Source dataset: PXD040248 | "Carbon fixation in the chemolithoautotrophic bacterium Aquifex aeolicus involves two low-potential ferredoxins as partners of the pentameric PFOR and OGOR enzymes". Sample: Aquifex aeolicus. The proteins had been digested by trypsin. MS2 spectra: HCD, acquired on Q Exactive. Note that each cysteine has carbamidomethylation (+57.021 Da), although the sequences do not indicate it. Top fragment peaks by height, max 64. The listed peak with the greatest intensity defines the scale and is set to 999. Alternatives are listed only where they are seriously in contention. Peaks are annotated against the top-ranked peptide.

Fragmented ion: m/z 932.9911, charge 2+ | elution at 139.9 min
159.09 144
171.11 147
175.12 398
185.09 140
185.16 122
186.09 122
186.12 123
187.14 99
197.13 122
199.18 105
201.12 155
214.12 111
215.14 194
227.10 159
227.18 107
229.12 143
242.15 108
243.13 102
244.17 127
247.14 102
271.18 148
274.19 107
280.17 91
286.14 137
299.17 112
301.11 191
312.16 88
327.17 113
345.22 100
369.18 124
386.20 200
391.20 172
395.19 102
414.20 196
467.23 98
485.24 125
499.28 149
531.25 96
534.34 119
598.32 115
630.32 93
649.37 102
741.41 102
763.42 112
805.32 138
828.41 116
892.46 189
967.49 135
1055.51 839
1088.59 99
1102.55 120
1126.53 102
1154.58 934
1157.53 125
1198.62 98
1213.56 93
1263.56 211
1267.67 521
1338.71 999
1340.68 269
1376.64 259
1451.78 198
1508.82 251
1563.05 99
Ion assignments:
y1 +R 175.12
y2 +V 274.19
y4 +LF 534.34
y5 +D 649.37
y6 +N 763.42
y7 +E 892.46
y8 +Y 1055.51
y9 +V 1154.58
y10 +L 1267.67
y11 +A 1338.71
y12 +I 1451.78
y13 +G 1508.82
b2 +LD 229.12
b3 +G 286.14
b5 +AG 414.20
b7 +IA 598.32
b12-H2O 1198.62
a2 201.12
a5 386.20
int GI 171.11
int GAG 186.09
int AGI 242.15
int FV 247.14
int GAGI 299.17
int DGAG 301.11
Candidates, best first:
1. LDGAGIALVYENDLFVR [99%]
Modifications: none
Mass error: -2.9 ppm
Precursor neutral mass: 1863.968 Da
Residues whose order the peaks leave open: L1-D2, L14-F15